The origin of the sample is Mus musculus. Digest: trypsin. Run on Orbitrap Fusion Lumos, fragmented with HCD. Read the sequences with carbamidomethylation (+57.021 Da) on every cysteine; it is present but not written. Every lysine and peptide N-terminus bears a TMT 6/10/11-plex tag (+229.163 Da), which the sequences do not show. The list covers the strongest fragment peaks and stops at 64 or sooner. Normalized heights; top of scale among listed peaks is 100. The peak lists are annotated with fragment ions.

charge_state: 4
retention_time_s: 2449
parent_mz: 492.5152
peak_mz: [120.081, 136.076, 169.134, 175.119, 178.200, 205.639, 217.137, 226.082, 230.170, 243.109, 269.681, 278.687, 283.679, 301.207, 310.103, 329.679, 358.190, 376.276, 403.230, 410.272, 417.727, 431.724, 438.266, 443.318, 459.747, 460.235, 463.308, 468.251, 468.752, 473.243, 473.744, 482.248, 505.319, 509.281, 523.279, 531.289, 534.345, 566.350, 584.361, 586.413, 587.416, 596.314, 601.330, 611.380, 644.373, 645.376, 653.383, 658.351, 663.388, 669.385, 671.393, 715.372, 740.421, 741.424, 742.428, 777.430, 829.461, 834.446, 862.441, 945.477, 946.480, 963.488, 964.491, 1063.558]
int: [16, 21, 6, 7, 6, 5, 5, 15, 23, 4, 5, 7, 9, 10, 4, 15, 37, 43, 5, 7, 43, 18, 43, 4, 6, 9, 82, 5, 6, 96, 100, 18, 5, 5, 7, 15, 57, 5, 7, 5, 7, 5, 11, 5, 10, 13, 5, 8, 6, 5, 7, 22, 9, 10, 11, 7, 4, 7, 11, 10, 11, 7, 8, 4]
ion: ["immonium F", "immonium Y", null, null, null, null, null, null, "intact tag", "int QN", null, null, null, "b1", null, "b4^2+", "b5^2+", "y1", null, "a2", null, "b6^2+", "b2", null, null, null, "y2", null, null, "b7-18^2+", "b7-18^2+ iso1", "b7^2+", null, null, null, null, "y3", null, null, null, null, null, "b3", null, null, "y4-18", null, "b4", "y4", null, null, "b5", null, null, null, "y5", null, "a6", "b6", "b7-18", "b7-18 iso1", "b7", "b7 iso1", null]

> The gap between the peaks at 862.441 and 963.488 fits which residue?
The step is 101.047; threonine (T) has residue mass 101.048 and matches it.

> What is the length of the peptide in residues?
It has 14 residues.

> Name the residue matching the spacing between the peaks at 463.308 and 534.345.
Taking the difference yields 71.037, in agreement with alanine (A), residue mass 71.037.

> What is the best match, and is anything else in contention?
AHYGGFTVQNEASK
Probability: 0.99

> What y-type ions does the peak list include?
y1, y2, y3, y4 and y5.

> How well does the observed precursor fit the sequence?
The calculated m/z equals 492.5151; accordingly, the error equals +0.1 ppm.

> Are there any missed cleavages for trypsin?
Zero missed sites.

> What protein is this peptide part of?
Fibrinogen beta chain (Fgb, Q8K0E8), residues 344 to 357.